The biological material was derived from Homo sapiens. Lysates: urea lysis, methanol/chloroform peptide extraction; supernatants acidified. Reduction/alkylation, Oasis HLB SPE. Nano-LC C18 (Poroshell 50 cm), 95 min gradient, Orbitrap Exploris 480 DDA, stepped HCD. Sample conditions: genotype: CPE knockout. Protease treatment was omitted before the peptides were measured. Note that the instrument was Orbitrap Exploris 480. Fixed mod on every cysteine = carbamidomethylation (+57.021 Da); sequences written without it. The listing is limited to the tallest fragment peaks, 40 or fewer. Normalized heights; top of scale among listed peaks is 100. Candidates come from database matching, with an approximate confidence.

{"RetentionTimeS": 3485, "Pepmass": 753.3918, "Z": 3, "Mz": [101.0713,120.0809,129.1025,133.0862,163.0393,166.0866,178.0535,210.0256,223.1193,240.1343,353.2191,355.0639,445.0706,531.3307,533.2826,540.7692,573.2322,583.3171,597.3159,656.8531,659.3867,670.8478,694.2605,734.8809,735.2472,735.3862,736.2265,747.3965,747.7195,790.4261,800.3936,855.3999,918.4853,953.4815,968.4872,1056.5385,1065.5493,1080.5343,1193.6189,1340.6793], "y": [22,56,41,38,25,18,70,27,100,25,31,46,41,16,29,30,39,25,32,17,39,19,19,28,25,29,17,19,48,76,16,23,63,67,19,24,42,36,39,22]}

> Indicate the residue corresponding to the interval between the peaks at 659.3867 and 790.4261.
Observed difference: 131.0394. Matching residue: methionine (M). Residue mass: 131.0405.

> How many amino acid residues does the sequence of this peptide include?
Residues: 18.

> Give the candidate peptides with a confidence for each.
[Gln->pyro-Glu]-QKLPTRDEELFQMQIRDK (0.99)

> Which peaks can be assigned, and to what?
531.3307 is y_4, 659.3867 is y_5, 790.4261 is y_6, 918.4853 is y_7, 1065.5493 is y_8, 533.2826 is y_8^2, 953.4815 is y_15^2, 240.1343 is b_2, 353.2191 is b_3, 1080.5343 is b_9, 540.7692 is b_9^2, 1193.6189 is b_10, 597.3159 is b_10^2, 1340.6793 is b_11, 670.8478 is b_11^2, 734.8809 is b_12^2, 800.3936 is b_13^2, 1056.5385 is b_17^2, 129.1025 is y_1-18, 747.3965 is prec-18^3, 747.7195 is prec-17^3, 101.0713 is immonium Q, 120.0809 is immonium F, 735.3862 is b_12^2+i

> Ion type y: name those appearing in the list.
y4, y5, y6, y7, y8 and y15.

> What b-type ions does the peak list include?
b2, b3, b9, b10, b11, b12, b13 and b17.